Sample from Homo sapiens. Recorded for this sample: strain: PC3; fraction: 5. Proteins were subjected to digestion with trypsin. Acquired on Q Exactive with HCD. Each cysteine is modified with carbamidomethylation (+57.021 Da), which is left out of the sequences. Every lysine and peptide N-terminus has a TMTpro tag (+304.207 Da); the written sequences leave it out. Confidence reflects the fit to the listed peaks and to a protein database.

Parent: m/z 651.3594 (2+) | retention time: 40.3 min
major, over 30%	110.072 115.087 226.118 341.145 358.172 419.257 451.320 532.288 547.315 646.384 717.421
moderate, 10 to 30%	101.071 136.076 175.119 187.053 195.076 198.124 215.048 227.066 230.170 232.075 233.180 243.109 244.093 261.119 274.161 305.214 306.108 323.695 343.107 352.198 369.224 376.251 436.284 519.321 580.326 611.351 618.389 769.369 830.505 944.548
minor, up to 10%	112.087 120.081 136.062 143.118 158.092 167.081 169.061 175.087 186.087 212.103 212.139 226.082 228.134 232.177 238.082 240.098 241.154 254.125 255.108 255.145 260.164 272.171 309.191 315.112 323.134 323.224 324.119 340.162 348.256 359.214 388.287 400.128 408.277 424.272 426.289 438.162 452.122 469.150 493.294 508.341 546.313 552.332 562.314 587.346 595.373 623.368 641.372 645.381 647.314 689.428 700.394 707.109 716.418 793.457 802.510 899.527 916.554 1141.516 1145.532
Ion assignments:
261.119 → y2 +QN
358.172 → y3 +P
419.257 → b1 +N
547.315 → b2 +Q
646.384 → b3 +V
717.421 → b4 +A
830.505 → b5 +L
944.548 → b6 +N
243.109 → y2-H2O
244.093 → y2-NH3
340.162 → y3-H2O
341.145 → y3-NH3
700.394 → b4-NH3
519.321 → a2
618.389 → a3
689.428 → a4
802.510 → a5
916.554 → a6
101.071 → imm Q
305.214 → intact tag
Candidate: NQVALNPQN (confidence 0.99)
PTMs: only the fixed ones
Molecular formula: C49[13C]7H93N15[15N]2O18
Calculated monoisotopic mass: 1300.7060 Da
Mass error: -1.3 ppm
Intensity explained: 42%
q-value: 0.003
Source protein: Heat shock 70 kDa protein 1A (HSPA1A, P0DMV8)
Position in protein: 57-65
Taxon: Homo sapiens
Order not fixed by the main ion series: Q8-N9